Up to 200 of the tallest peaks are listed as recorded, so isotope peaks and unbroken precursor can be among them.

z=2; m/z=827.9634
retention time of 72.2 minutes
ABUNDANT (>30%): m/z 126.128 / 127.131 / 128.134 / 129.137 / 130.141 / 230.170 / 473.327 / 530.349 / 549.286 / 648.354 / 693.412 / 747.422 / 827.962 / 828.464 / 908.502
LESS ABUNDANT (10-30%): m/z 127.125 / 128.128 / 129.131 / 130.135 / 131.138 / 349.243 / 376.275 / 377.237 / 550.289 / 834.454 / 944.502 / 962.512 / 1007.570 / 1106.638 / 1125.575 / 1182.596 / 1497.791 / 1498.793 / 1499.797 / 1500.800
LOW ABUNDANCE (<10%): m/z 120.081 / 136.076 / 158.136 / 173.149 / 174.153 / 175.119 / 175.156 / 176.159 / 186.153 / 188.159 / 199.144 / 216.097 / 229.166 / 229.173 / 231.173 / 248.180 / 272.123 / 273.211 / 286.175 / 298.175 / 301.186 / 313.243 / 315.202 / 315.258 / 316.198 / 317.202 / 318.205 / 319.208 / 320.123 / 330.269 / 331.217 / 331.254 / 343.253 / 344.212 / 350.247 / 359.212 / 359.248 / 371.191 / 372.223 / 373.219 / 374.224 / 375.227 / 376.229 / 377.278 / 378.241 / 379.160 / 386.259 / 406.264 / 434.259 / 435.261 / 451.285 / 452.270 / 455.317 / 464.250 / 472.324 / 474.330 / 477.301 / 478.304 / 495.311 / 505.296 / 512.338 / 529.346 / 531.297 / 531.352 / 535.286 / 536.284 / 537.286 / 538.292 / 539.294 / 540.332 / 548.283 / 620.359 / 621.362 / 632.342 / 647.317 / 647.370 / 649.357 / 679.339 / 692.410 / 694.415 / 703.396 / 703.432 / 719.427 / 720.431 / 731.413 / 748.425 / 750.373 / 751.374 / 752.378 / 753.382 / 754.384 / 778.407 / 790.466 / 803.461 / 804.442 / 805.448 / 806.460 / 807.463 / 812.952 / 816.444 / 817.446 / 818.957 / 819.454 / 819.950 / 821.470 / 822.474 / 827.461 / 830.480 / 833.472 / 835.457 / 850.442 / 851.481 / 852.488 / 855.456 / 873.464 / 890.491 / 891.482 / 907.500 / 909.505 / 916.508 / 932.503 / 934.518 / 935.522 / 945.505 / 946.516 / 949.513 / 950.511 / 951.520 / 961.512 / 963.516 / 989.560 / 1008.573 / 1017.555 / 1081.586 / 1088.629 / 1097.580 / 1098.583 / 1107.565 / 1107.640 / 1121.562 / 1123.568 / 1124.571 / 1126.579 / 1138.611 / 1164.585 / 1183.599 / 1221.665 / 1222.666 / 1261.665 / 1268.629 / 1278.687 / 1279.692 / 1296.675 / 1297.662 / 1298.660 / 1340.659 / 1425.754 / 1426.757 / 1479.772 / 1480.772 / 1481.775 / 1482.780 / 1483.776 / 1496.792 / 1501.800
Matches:
1. (tmt)-FGDVVSQYGPK(tmt) (prob. 0.99)
Precursor error: -0.6 ppm; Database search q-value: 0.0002; Taxon: Drosophila melanogaster; Residues the ladder does not order: none
Peak identities:
m/z 120.081: Imm-F
m/z 126.128: reporter ion
m/z 127.125: reporter ion
m/z 127.131: reporter ion
m/z 128.128: reporter ion
m/z 128.134: reporter ion
m/z 129.131: reporter ion
m/z 129.137: reporter ion
m/z 130.135: reporter ion
m/z 130.141: reporter ion
m/z 131.138: reporter ion
m/z 136.076: Imm-Y
m/z 199.144: internal VV
m/z 216.097: internal SQ
m/z 230.170: whole tag
m/z 231.173: whole tag isotope
m/z 272.123: internal GDV
m/z 286.175: internal VVS
m/z 349.243: a1
m/z 350.247: a1 isotope
m/z 359.248: y1-NH3
m/z 371.191: internal GDVV
m/z 376.275: y1
m/z 377.237: b1
m/z 377.278: y1 isotope
m/z 378.241: b1 isotope
m/z 379.160: internal SQY
m/z 406.264: a2
m/z 434.259: b2
m/z 435.261: b2 isotope
m/z 455.317: y2-H2O
m/z 473.327: y2
m/z 474.330: y2 isotope
m/z 512.338: y3-H2O
m/z 530.349: y3
m/z 531.352: y3 isotope
m/z 549.286: b3
m/z 550.289: b3 isotope
m/z 620.359: a4
m/z 621.362: a4 isotope
m/z 648.354: b4
m/z 649.357: b4 isotope
m/z 693.412: y4
m/z 694.415: y4 isotope
m/z 719.427: a5
m/z 720.431: a5 isotope
m/z 747.422: b5
m/z 748.425: b5 isotope
m/z 804.442: y5-NH3
m/z 805.448: y5-NH3 isotope
m/z 806.460: a6
m/z 807.463: a6 isotope
m/z 816.444: b6-H2O
m/z 817.446: b6-H2O isotope
m/z 818.957: precursor-H2O^2
m/z 819.454: precursor-NH3^2
m/z 819.950: precursor-NH3^2 isotope
m/z 821.470: y5
m/z 822.474: y5 isotope
m/z 827.962: precursor^2
m/z 828.464: precursor^2 isotope
m/z 834.454: b6
m/z 835.457: b6 isotope
m/z 890.491: y6-H2O
m/z 891.482: y6-NH3
m/z 908.502: y6
m/z 909.505: y6 isotope
m/z 934.518: a7
m/z 935.522: a7 isotope
m/z 944.502: b7-H2O
m/z 945.505: b7-H2O isotope
m/z 946.516: b7-H2O 2nd isotope
m/z 962.512: b7
m/z 963.516: b7 isotope
m/z 989.560: y7-H2O
m/z 1007.570: y7
m/z 1008.573: y7 isotope
m/z 1088.629: y8-H2O
m/z 1097.580: a8
m/z 1098.583: a8 isotope
m/z 1106.638: y8
m/z 1107.565: b8-H2O
m/z 1107.640: y8 isotope
m/z 1125.575: b8
m/z 1126.579: b8 isotope
m/z 1164.585: b9-H2O
m/z 1182.596: b9
m/z 1183.599: b9 isotope
m/z 1221.665: y9
m/z 1222.666: y9 isotope
m/z 1261.665: y10-NH3
m/z 1278.687: y10
m/z 1279.692: y10 isotope

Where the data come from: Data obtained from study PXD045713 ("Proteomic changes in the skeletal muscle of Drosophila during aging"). This one is from Drosophila melanogaster. Sample conditions: run type: fraction series; strain: w1118; material: thorax (skeletal muscle), male; mixed conditions: age 1 week and 8 weeks; fraction: 1. Digestion enzyme: trypsin. Measured on Orbitrap Fusion (HCD).